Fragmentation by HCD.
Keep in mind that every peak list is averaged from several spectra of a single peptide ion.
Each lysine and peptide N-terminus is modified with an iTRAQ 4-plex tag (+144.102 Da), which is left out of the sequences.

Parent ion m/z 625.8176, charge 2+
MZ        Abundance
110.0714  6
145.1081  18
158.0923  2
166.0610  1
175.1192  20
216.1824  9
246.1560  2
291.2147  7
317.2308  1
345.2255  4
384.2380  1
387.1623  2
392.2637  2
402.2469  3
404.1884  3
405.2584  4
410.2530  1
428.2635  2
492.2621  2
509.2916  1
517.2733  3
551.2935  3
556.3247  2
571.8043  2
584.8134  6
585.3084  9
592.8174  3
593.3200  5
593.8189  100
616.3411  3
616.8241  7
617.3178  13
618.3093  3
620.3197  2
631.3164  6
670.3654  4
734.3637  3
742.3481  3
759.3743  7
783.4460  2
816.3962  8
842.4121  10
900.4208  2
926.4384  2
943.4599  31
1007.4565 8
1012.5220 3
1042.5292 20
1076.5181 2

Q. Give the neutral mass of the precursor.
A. Applying (m/z − 1.00728) × 2 yields 1249.621 Da.

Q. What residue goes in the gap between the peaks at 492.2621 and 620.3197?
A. Here the gap is 128.0576, a match for glutamine (Q) with its residue mass of 128.0586.

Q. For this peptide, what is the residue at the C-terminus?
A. Arginine, R.

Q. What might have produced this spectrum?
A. VTM[+15.9949]QNLNDR
Certainty: 0.99

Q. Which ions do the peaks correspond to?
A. 175.1192 y1, 404.1884 y3, 517.2733 y4, 631.3164 y5, 759.3743 y6, 1007.4565 y8, 345.2255 b2, 492.2621 b3, 620.3197 b4, 734.3637 b5, 1076.5181 b8, 158.0923 y1-NH3, 387.1623 y3-NH3, 742.3481 y6-NH3, 842.4121 y7-CH4SO, 943.4599 y8-CH4SO, 428.2635 b3-CH4SO, 556.3247 b4-CH4SO, 670.3654 b5-CH4SO, 783.4460 b6-CH4SO, 1012.5220 b8-CH4SO, 216.1824 a1, 317.2308 a2, 593.8189 p-CH4SO^2, 145.1081 intact tag

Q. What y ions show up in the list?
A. y1, y3, y4, y5, y6 and y8.

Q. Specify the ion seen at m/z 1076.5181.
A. The identity of the m/z 1076.5181 peak is b8: the first 8 residues (VTMQNLND), charge 1+.

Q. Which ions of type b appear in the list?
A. b2, b3, b4, b5 and b8.